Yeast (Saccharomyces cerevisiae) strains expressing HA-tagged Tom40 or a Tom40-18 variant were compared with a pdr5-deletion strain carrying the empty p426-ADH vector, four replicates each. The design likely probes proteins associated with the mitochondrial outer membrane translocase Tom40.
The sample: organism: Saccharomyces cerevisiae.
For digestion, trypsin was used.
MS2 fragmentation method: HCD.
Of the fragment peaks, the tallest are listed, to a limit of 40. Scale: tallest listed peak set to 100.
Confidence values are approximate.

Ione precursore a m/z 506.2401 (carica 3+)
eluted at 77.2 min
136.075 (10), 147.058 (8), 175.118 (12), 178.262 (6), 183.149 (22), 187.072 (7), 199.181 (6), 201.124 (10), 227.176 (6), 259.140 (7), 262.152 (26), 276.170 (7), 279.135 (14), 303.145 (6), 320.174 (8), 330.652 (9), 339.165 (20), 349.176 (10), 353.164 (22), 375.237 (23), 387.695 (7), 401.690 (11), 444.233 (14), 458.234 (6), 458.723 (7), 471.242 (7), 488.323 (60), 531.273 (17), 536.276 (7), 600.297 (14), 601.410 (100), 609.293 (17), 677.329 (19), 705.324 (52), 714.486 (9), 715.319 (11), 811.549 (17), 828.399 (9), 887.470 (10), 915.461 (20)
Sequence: ADIM(+15.99)ELLNHSDSR [good]
Modifications: oxidation on M4
Elemental formula: C61H101N19O24S
Calculated mass: 1515.6988 Da
Share of listed intensity explained: 14%
Cleavages seen: 7 of 12
Order taken from the database: A1-D2, M4-E5, N8-D11
Matched peaks: 175.118 y1+; 187.072 b2+; 262.152 y2+; 471.242 y8++; 609.293 y10++; 715.319 y6+; 828.399 y7+